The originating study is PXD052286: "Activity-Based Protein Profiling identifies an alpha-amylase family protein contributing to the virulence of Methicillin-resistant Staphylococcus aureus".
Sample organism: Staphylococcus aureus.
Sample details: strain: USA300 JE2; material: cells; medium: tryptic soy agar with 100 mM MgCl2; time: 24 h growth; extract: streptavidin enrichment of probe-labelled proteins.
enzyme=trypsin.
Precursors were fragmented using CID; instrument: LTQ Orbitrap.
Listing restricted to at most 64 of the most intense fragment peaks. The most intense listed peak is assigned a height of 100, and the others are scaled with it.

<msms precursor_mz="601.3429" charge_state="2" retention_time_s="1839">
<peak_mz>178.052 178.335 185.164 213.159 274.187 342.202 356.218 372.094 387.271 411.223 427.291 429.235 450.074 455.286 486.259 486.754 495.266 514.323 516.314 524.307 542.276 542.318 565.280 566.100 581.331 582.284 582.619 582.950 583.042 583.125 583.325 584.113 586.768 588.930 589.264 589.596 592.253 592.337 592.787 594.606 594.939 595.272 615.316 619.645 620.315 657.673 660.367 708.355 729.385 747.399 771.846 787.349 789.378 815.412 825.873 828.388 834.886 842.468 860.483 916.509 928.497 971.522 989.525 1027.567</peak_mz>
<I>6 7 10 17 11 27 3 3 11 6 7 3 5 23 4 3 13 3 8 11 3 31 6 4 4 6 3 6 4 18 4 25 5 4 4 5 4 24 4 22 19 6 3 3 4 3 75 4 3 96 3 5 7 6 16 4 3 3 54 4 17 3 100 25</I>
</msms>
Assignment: VIEISGSELVR
Certainty: 0.99
PTMs: none | Molecular formula: C52H92N14O18 | Share of listed intensity explained: 71% | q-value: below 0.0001 | From protein: Arginine deiminase (arcA, P63553) | Protein positions: 384-394 | Residues whose order the peaks leave open: V1-I2, G6-S7
Marked peaks: 185.164 = a2, 213.159 = b2, 274.187 = y2, 342.202 = b3, 356.218 = internal IEI, 387.271 = y3, 427.291 = a4, 429.235 = internal SELV, 455.286 = b4, 486.259 = y9-H2O^2+, 486.754 = y9-NH3^2+, 495.266 = y9^2+, 514.323 = a5, 516.314 = y4, 524.307 = b5-H2O, 542.318 = b5, 581.331 = b6-H2O, 592.337 = precursor-H2O^2+, 660.367 = y6, 729.385 = y7-H2O, 747.399 = y7, 815.412 = b8, 842.468 = y8-H2O, 860.483 = y8, 928.497 = b9, 971.522 = y9-H2O, 989.525 = y9, 1027.567 = b10